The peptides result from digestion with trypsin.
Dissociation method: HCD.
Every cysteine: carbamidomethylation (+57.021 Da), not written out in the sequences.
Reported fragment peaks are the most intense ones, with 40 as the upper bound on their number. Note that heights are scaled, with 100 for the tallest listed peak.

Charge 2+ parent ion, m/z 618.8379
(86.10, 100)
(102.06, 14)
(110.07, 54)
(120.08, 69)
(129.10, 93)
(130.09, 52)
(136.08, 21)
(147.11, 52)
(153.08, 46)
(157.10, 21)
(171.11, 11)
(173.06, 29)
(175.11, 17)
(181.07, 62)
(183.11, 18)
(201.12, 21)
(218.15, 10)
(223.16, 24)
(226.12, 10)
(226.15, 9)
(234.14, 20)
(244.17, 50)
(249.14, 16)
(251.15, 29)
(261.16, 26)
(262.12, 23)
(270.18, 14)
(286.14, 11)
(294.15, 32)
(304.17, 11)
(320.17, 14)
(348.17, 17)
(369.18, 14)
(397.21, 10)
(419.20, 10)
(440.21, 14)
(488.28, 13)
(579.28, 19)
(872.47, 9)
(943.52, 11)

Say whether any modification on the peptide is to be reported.
Yes, this peptide carries carbamylation on the N-terminus.

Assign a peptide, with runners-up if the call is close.
1. (+43.01)-HLAAALENLNK	firm

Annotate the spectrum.
86.10: imm. L/I
102.06: imm. E
110.07: imm. H
129.10: y1-H2O+
130.09: y1-NH3+
147.11: y1+
153.08: a1+
181.07: b1+
261.16: y2+
294.15: b2+
488.28: y4+
872.47: y8+
943.52: y9+

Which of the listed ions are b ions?
b1 and b2.

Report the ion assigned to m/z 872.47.
The peak at m/z 872.47 is assigned to y8+, which represents the last 8 residues (AALENLNK), charge 1+.